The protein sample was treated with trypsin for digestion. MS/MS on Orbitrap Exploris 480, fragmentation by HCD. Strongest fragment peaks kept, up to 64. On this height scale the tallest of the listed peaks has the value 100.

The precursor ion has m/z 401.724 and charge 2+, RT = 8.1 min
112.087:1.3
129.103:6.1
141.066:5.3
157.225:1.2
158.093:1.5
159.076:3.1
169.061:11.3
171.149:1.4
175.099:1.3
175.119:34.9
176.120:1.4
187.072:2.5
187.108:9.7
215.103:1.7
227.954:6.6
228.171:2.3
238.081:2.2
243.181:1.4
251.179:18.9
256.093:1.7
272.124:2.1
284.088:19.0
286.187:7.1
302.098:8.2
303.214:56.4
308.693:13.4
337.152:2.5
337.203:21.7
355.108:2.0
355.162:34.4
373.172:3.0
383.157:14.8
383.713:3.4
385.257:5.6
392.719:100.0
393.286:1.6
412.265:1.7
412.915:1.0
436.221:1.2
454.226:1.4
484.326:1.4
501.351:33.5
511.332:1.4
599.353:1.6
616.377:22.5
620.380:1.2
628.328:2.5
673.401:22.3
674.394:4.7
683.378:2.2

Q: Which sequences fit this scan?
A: EGDVVKR - secure

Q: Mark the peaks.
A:
112.087,R-NH3 immonium
158.093,y1-NH3
159.076,a2
169.061,b2-H2O
175.119,y1
176.120,y1 iso1
187.072,b2
187.108,int. DV-CO
215.103,int. DV
228.171,int. VK
251.179,y4²⁺
272.124,int. GDV
284.088,b3-H2O
286.187,y2-NH3
302.098,b3
303.214,y2
308.693,y5²⁺
337.203,y6²⁺
383.157,b4-H2O
385.257,y3-NH3
392.719,precursor-H2O²⁺
484.326,y4-NH3
501.351,y4
599.353,y5-NH3
616.377,y5
628.328,b6
673.401,y6

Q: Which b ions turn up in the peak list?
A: b2, b3 and b6.

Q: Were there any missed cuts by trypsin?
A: After K6; 1 in total.